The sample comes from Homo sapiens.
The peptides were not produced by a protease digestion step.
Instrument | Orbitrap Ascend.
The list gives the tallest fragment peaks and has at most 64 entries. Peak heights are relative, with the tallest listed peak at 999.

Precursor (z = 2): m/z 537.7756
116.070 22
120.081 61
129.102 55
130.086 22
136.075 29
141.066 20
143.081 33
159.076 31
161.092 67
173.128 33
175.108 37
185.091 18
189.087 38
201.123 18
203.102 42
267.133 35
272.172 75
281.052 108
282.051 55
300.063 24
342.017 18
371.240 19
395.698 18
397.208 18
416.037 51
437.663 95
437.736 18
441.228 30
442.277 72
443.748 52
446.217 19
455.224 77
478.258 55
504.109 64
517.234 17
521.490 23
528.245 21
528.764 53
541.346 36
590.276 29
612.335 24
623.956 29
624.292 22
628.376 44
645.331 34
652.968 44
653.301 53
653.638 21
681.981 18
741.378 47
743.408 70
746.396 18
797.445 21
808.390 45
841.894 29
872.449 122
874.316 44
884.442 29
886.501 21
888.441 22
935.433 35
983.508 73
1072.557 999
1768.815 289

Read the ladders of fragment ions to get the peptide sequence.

The precursor appears at m/z 537.7756 with charge 2+; its neutral mass is 1073.537 Da.

y fragments, read from the C-terminus, starting with one water and one proton (19.018):
y2 272.172: +253.154 = perhaps P + R (order unknown)
y3 371.240: +99.068 = V
y4 442.277: +71.037 = A
y5 541.346: +99.069 = V
y6 628.376: +87.030 = S
y7 743.408: +115.032 = D
y8 872.449: +129.041 = E
Difference between MH+ and the last y ion: 202.09 = perhaps A + M, or C + V, or T + T (order unknown)

Combined: [gap 202.09]EDSVAV[gap 253.154]. These steps give only the mass of each gap.

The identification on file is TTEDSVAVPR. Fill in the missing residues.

The gap of 202.09 is TT, calculated 202.095.
The gap of 253.154 is PR, calculated 253.154.
Peptide mass: 1073.535 Da (calculated).

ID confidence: 99%
Ion assignments: 175.108 = a2 | 185.091 = b2-H2O | 203.102 = b2 | 272.172 = y2 | 371.240 = y3 | 442.277 = y4 | 541.346 = y5 | 628.376 = y6 | 743.408 = y7 | 872.449 = y8